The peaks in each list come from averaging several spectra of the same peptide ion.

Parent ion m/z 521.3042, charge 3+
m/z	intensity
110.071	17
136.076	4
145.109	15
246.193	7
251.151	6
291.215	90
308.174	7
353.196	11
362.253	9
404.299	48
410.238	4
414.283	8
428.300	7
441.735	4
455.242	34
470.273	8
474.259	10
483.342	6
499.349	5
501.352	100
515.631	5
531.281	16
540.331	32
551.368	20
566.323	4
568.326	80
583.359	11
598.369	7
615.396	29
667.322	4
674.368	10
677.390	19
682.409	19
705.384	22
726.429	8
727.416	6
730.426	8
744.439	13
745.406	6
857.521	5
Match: (itraq4)-YFLHLENPIK(itraq4)
Est. probability: 0.99
Mods: an iTRAQ 4-plex tag on the N-terminus and an iTRAQ 4-plex tag on K10
Elemental formula: C70[13C]6H116N16[15N]2O17
Residues the ladder does not order: none
Peaks accounted for: y_3 at 501.352; y_1 at 291.215; b_3 at 568.326; y_2 at 404.299; b_2 at 455.242; a_3 at 540.331; y_4 at 615.396; b_4 at 705.384; a_4 at 677.390; Imm-H at 110.071; b_7²⁺ at 531.281; cleaved tag at 145.109; y_5 at 744.439; b_4²⁺ at 353.196; b_6²⁺ at 474.259; y_5-H2O at 726.429; y_4-NH3 at 598.369; b_1 at 308.174; y_5-NH3 at 727.416; y_3-H2O at 483.342; internal-LH at 251.151; y_6 at 857.521; precursor-NH3³⁺ at 515.631; Imm-Y at 136.076

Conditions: The sample derives from Plasmodium falciparum. Dissociation method: HCD.